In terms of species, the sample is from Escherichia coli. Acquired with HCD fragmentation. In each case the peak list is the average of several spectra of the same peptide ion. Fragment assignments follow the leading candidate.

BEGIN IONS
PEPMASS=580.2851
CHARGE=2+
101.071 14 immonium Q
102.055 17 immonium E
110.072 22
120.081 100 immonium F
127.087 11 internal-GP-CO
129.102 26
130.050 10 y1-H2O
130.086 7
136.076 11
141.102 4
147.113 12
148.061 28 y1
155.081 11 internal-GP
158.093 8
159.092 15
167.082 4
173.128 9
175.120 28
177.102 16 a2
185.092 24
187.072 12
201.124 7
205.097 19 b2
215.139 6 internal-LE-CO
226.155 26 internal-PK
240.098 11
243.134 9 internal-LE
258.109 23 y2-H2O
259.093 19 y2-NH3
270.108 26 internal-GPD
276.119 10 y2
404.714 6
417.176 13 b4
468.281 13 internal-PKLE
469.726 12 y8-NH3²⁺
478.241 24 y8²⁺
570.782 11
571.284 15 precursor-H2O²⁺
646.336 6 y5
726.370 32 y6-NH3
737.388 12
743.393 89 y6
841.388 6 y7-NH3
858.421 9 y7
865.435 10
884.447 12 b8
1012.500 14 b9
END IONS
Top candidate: FGPDPKLEQE, probability 99%
Chemical formula: C52H78N12O18